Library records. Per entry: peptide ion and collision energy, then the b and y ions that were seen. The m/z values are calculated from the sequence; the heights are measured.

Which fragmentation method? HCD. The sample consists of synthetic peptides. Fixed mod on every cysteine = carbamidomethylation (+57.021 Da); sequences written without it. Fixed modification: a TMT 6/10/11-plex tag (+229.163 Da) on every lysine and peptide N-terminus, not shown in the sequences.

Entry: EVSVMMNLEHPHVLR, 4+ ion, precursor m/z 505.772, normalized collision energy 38
mz=175.12 | y=190 | id=y1
mz=262.67 | y=40 | id=y4(2+)
mz=288.20 | y=80 | id=y2
mz=311.20 | y=90 | id=y5(2+)
mz=334.19 | y=50 | id=y8(3+)
mz=359.21 | y=340 | id=b1
mz=379.72 | y=100 | id=y6(2+)
mz=387.27 | y=100 | id=y3
mz=444.25 | y=30 | id=y7(2+)
mz=458.28 | y=310 | id=b2
mz=500.79 | y=70 | id=y8(2+)
mz=524.33 | y=130 | id=y4
mz=545.31 | y=890 | id=b3
mz=557.81 | y=110 | id=y9(2+)
mz=621.38 | y=1000 | id=y5
mz=644.38 | y=550 | id=b4
mz=688.85 | y=40 | id=y11(2+)
mz=758.44 | y=290 | id=y6
mz=775.42 | y=180 | id=b5
mz=887.48 | y=130 | id=y7
mz=906.46 | y=20 | id=b6
mz=1000.57 | y=60 | id=y8
mz=1114.61 | y=40 | id=y9

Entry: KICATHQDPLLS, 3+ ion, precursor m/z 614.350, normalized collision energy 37
mz=110.07 | y=500 | id=Imm-H
mz=219.13 | y=91 | id=y2
mz=294.22 | y=45 | id=b1(2+)
mz=429.27 | y=45 | id=y4
mz=430.78 | y=136 | id=b3(2+)
mz=516.82 | y=909 | id=b5(2+)
mz=585.35 | y=819 | id=b6(2+)
mz=587.43 | y=91 | id=b1
mz=649.38 | y=227 | id=b7(2+)
mz=706.89 | y=1000 | id=b8(2+)
mz=1032.63 | y=91 | id=b5

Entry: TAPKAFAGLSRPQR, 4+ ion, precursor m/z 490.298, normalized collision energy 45
mz=175.12 | y=980 | id=y1
mz=200.62 | y=40 | id=y3(2+)
mz=278.67 | y=30 | id=y4(2+)
mz=303.18 | y=110 | id=y2
mz=322.19 | y=60 | id=y5(2+)
mz=331.22 | y=500 | id=b1
mz=378.73 | y=20 | id=y6(2+)
mz=400.23 | y=850 | id=y3
mz=402.26 | y=1000 | id=b2
mz=407.24 | y=30 | id=y7(2+)
mz=428.79 | y=950 | id=b4(2+)
mz=442.76 | y=50 | id=y8(2+)
mz=464.31 | y=750 | id=b5(2+)
mz=519.65 | y=110 | id=y12(3+)
mz=520.32 | y=50 | id=b11(3+)
mz=537.84 | y=380 | id=b6(2+)
mz=543.32 | y=50 | id=y13(3+)
mz=551.81 | y=90 | id=y10(2+)
mz=556.33 | y=20 | id=y4
mz=573.36 | y=210 | id=b7(2+)
mz=595.36 | y=40 | id=b13(3+)
mz=601.87 | y=310 | id=b8(2+)
mz=643.36 | y=70 | id=y5
mz=701.93 | y=140 | id=b10(2+)
mz=730.44 | y=40 | id=y11(2+)
mz=756.45 | y=40 | id=y6
mz=778.96 | y=40 | id=y12(2+)
mz=813.47 | y=90 | id=y7
mz=814.48 | y=100 | id=y13(2+)
mz=884.51 | y=90 | id=y8
mz=1031.57 | y=70 | id=y9
mz=1102.61 | y=70 | id=y10

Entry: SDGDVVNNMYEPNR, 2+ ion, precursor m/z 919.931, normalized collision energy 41
mz=175.12 | y=400 | id=y1
mz=289.16 | y=30 | id=y2
mz=317.20 | y=150 | id=b1
mz=386.21 | y=640 | id=y3
mz=432.23 | y=380 | id=b2
mz=489.25 | y=50 | id=b3
mz=515.26 | y=40 | id=y4
mz=604.28 | y=1000 | id=b4
mz=678.32 | y=40 | id=y5
mz=703.35 | y=440 | id=b5
mz=802.41 | y=220 | id=b6
mz=809.36 | y=50 | id=y6
mz=916.46 | y=160 | id=b7
mz=923.40 | y=50 | id=y7
mz=1030.50 | y=170 | id=b8
mz=1037.45 | y=60 | id=y8
mz=1136.52 | y=60 | id=y9
mz=1161.54 | y=60 | id=b9
mz=1235.58 | y=180 | id=y10
mz=1350.61 | y=30 | id=y11
mz=1407.63 | y=130 | id=y12
mz=1522.66 | y=20 | id=y13

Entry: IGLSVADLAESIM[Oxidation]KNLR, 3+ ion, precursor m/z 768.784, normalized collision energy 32
mz=175.12 | y=200 | id=y1
mz=343.25 | y=400 | id=b1
mz=513.36 | y=200 | id=b3
mz=553.83 | y=400 | id=y7(2+)
mz=710.41 | y=1000 | id=y10(2+)
mz=885.52 | y=600 | id=b7
mz=981.55 | y=200 | id=y16(2+)

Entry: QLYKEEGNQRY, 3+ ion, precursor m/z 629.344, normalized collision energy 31
mz=182.08 | y=90 | id=y1
mz=338.18 | y=30 | id=y2
mz=358.23 | y=330 | id=b1
mz=466.24 | y=60 | id=y3
mz=471.31 | y=200 | id=b2
mz=496.32 | y=280 | id=b4(2+)
mz=560.84 | y=590 | id=b5(2+)
mz=625.36 | y=1000 | id=b6(2+)
mz=626.83 | y=220 | id=y8(2+)
mz=634.38 | y=130 | id=b3
mz=637.31 | y=480 | id=y5
mz=653.87 | y=320 | id=b7(2+)
mz=708.36 | y=380 | id=y9(2+)
mz=710.90 | y=620 | id=b8(2+)
mz=764.90 | y=580 | id=y10(2+)
mz=766.35 | y=260 | id=y6
mz=774.92 | y=520 | id=b9(2+)
mz=895.39 | y=140 | id=y7